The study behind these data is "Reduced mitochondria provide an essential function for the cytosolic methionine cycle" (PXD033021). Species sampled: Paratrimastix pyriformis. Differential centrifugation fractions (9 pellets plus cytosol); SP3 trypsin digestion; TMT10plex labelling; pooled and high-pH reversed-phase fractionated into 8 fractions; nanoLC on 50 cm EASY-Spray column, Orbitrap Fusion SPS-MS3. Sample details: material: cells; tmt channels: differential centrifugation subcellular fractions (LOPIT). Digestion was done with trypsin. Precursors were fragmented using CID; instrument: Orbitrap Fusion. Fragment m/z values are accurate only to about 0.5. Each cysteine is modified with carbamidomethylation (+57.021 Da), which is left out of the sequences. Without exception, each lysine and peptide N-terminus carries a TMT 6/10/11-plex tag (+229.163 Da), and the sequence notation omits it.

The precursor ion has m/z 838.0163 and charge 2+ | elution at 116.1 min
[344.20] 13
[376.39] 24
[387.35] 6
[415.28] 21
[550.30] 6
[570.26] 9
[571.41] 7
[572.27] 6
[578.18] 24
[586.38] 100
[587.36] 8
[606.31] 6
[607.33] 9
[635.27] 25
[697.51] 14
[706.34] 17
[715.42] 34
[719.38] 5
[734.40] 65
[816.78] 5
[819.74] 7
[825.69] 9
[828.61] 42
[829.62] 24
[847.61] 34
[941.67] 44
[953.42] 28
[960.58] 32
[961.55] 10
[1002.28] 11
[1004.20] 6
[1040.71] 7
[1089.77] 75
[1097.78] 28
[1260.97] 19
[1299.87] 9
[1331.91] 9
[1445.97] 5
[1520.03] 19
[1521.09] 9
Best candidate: NAYGVIIEPLK
How sure: very high
Precursor error: +3.5 ppm; Backbone bonds with an ion: 9 of 10; Protein's organism: Paratrimastix pyriformis; Measured neutral mass: 1674.018 Da
Assigned peaks:
mz,ion
376.39,y1 +K
586.38,y3 +PL
715.42,y4 +E
828.61,y5 +I
941.67,y6 +I
1040.71,y7 +V
1097.78,y8 +G
1260.97,y9 +Y
1331.91,y10 +A
344.20,b1 +N
415.28,b2 +A
578.18,b3 +Y
635.27,b4 +G
734.40,b5 +V
847.61,b6 +I
960.58,b7 +I
1089.77,b8 +E
1299.87,b10 +PL
697.51,y4-H2O
387.35,a2
550.30,a3
607.33,a4
587.36,y3 M+1
829.62,y5 M+1
961.55,b7 M+1